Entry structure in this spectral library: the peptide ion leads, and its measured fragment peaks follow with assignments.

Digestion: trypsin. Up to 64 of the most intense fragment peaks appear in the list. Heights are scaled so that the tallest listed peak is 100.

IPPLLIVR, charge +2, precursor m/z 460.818
120.081	21	?
126.055	7	?
129.102	3	?
130.065	14	?
133.061	3	?
133.086	8	?
136.076	11	?
143.082	3	?
143.118	3	?
158.092	3	y1-NH3
159.092	3	?
161.037	3	?
167.118	2	?
175.119	25	y1
175.147	4	?
177.030	3	?
180.102	23	?
183.113	3	?
183.149	31	a2
185.165	3	?
193.159	3	?
197.129	6	?
199.180	3	int LL-CO
211.145	21	b2
211.166	5	?
227.174	4	int LL
233.057	27	?
241.154	3	?
251.067	15	?
272.174	4	?
296.399	2	?
324.228	10	int PLL
344.171	4	?
355.749	24	y6++
380.113	7	?
387.271	4	y3
404.276	40	y7++
443.232	3	?
472.291	3	?
474.283	5	?
500.356	17	y4
613.440	14	y5
660.364	13	?
680.412	2	?
693.471	3	y6-NH3
710.492	100	y6
743.398	5	?
807.545	9	y7
Assignment confidence: very strong

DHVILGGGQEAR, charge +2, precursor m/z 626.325
129.102	7	?
136.076	12	?
175.119	15	y1
178.942	4	?
225.098	11	a2
235.081	8	b2-H2O
246.155	7	y2
253.093	100	b2
334.150	10	b3-H2O
352.161	55	b3
357.873	5	?
374.872	6	?
376.867	6	?
438.165	7	?
439.286	5	?
450.846	12	?
451.858	15	?
452.844	17	?
465.243	11	b4
509.198	6	?
529.065	5	?
534.230	5	?
617.301	7	y6
674.321	31	y7
785.386	5	?
786.396	11	?
787.406	44	y8
900.489	51	y9
907.024	5	?
949.473	6	?
999.559	21	y10
1110.786	5	?
Assignment confidence: very strong